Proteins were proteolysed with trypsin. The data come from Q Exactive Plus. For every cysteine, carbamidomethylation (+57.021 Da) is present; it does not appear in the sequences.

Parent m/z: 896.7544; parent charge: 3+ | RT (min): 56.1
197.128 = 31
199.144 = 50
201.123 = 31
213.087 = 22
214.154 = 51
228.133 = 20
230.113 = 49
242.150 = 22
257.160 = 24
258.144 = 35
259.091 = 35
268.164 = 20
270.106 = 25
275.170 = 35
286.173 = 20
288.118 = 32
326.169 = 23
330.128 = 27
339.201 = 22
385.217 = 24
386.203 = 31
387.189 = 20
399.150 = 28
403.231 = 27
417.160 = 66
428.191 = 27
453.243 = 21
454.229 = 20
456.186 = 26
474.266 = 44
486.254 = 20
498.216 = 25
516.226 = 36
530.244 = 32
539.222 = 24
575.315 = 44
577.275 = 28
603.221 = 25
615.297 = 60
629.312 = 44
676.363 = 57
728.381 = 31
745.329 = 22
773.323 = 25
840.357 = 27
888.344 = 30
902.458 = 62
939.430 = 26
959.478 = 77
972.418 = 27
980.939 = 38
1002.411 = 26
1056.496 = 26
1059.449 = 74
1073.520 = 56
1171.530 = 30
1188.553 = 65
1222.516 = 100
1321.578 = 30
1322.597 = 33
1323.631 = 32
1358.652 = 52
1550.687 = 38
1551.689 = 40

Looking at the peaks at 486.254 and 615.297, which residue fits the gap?
Gap of 129.043 observed, consistent with residue mass 129.043 for glutamate (E).

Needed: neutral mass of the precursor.
Mass (neutral) 2687.241 Da, computed as (m/z − 1.00728) × 3.

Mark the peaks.
m/z 275.17: y2 +QK
m/z 403.23: y3 +Q
m/z 474.27: y4 +A
m/z 575.32: y5 +T
m/z 676.36: y6 +T
m/z 902.46: y8 +PE
m/z 959.48: y9 +G
m/z 1073.52: y10 +N
m/z 1188.55: y11 +D
m/z 1358.65: y13 +GL
m/z 980.94: y18^2
m/z 199.14: b2 +VV
m/z 286.17: b3 +S
m/z 486.25: b5 +AE
m/z 615.30: b6 +E
m/z 728.38: b7 +I
m/z 257.16: y2-H2O
m/z 258.14: y2-NH3
m/z 385.22: y3-H2O
m/z 386.20: y3-NH3
m/z 1056.50: y10-NH3
m/z 1171.53: y11-NH3
m/z 972.42: y18-NH3^2
m/z 268.16: b3-H2O
m/z 339.20: b4-H2O
m/z 213.09: internal PD
m/z 259.09: internal EE
m/z 270.11: internal PDG
m/z 288.12: internal SAE
m/z 326.17: internal IPD
m/z 330.13: internal AEE
m/z 387.19: internal VSAE
m/z 417.16: internal SAEE
m/z 456.19: internal PDGW
m/z 603.22: internal PDGWM[Oxidation]

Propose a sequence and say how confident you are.
* VVSAEEIPDGWM[Oxidation]GLDNGPETTAQQK - confident, 99%

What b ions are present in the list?
b2, b3, b5, b6 and b7.

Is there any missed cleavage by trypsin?
Zero missed sites.

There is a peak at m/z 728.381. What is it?
Peak m/z 728.381 -> b7: the first 7 residues (VVSAEEI), charge 1+.

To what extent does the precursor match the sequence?
Error in ppm: +1.1 (calculated m/z 896.7534).